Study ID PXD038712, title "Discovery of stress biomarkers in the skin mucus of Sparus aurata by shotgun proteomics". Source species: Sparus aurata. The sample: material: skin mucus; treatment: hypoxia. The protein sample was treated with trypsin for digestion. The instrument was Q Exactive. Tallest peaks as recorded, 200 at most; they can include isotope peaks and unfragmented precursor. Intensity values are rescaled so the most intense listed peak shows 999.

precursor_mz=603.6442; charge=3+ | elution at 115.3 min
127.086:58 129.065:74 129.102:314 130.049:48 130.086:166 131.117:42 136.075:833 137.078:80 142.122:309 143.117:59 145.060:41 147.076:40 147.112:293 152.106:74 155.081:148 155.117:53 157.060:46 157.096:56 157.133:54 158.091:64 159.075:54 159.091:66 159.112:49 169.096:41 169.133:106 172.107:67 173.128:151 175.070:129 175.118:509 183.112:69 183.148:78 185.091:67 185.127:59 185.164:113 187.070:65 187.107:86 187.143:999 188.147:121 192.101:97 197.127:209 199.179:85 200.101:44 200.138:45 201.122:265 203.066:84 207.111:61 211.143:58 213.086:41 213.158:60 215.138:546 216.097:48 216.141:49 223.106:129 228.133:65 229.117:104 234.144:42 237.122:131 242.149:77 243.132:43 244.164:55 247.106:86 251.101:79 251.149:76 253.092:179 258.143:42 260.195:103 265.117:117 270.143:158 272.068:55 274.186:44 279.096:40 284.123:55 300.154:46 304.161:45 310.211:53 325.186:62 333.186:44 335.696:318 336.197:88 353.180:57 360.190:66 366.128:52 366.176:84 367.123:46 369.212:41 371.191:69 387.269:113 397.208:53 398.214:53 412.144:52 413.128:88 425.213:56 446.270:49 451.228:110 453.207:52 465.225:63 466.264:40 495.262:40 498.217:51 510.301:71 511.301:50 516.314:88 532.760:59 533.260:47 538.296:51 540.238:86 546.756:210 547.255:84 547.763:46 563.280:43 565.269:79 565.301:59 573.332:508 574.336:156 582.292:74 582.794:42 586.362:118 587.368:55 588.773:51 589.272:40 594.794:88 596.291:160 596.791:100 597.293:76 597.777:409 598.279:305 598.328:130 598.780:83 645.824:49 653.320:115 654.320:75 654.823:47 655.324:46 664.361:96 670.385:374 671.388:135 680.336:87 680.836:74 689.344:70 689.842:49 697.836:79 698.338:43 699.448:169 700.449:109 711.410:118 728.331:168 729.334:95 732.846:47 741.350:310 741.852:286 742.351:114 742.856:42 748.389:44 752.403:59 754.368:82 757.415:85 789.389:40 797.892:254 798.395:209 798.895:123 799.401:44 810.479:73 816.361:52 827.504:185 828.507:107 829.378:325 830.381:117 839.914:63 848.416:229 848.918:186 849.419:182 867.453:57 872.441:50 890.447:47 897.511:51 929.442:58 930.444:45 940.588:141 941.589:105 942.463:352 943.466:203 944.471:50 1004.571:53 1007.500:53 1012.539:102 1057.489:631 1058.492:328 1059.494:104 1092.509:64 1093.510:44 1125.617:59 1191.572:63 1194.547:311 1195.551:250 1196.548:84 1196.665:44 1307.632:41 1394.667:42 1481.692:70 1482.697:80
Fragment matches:
  175.118 y1 +R
  304.161 y2 +E
  451.228 y3 +F
  565.269 y4 +N
  728.331 y5 +Y
  829.378 y6 +T
  942.463 y7 +L
  1057.489 y8 +D
  1194.547 y9 +H
  597.777 y9++
  1307.632 y10 +L
  1394.667 y11 +S
  697.836 y11++
  1481.692 y12 +S
  741.350 y12++
  797.892 y13++ +I
  848.416 y14++ +T
  215.138 b2 +IT
  867.453 b8
  158.091 y1-NH3
  547.255 y4-H2O
  588.773 y9-H2O++
  197.127 b2-H2O
  310.211 b3-H2O
  187.143 a2
  147.076 internal SS-CO
  157.060 internal SS-H2O
  173.128 internal IS-CO
  175.070 internal SS
  183.112 internal IS-H2O
  201.122 internal IS
  229.117 internal DL
  237.122 internal TY-CO
  247.106 internal TY-H2O
  251.149 internal LH
  253.092 internal HD
  265.117 internal TY
  366.176 internal LHD
  425.213 internal SSLH
  453.207 internal SLHD
  136.075 imm Y
  137.078 imm Y isotope
  188.147 a2 isotope
  216.141 b2 isotope
  589.272 y9-H2O++ isotope
  598.279 y9++ isotope
  598.780 y9++ 2nd isotope
  698.338 y11++ isotope
  729.334 y5 isotope
  741.852 y12++ isotope
  742.351 y12++ 2nd isotope
  742.856 y12++ 3rd isotope
  798.395 y13++ isotope
  798.895 y13++ 2nd isotope
  799.401 y13++ 3rd isotope
  830.381 y6 isotope
  848.918 y14++ isotope
  849.419 y14++ 2nd isotope
  943.466 y7 isotope
  944.471 y7 2nd isotope
  1058.492 y8 isotope
  1059.494 y8 2nd isotope
  1195.551 y9 isotope
  1196.548 y9 2nd isotope
  1482.697 y12 isotope
Leading candidate: ITISSLHDLTYNFER
Chance of being right: 99%
Bond coverage: 14 of 14 | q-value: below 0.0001 | From protein: Insulin-like growth factor 2 mRNA binding protein 2a (IGF2BP2, A0A671Z1L5) | Order taken from the database: none
Probable second peptide in the scan: DSPLEHHLYVVSYDSPGEIVR/4 at m/z 603.80, with b2 203.066, y2 274.186, y3 387.269, y4 516.314, y5 573.332, y6 670.385, y7 757.415, b7 816.361, y8 872.441, b8 929.442, b9 1092.509, b10 1191.572